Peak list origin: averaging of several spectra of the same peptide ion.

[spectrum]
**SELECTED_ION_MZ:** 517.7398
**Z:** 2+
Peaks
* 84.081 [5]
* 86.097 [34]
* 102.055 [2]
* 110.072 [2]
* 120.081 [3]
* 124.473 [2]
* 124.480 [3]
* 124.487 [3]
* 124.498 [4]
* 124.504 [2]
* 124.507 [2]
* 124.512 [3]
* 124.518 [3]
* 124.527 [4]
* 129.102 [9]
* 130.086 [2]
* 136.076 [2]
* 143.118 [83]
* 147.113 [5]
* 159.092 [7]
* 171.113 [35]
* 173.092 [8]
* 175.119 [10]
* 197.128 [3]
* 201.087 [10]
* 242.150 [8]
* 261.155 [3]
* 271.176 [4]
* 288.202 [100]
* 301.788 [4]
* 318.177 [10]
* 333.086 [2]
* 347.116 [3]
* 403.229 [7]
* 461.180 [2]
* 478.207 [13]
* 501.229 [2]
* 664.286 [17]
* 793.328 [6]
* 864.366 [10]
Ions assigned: {"84.081": "imm. K-NH3", "86.097": "imm. L/I", "102.055": "imm. E", "129.102": "y1-H2O", "130.086": "y1-NH3", "143.118": "a2", "147.113": "y1", "159.092": "imm. W", "171.113": "b2", "173.092": "AE-CO internal", "201.087": "AE internal", "242.150": "b3", "261.155": "y2", "318.177": "y3", "347.116": "WC[+57.0215] internal", "461.180": "y4-NH3", "478.207": "y4", "664.286": "y5", "793.328": "y6", "864.366": "y7"}
Best hit: GLAEWC[+57.0215]GNK, probability 99%
Modified residues: carbamidomethylation on C6
Backbone bonds with an ion: 7 of 8
Order not shown by the fragments: G1-L2

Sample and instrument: This one is from Escherichia coli. Which fragmentation method? HCD.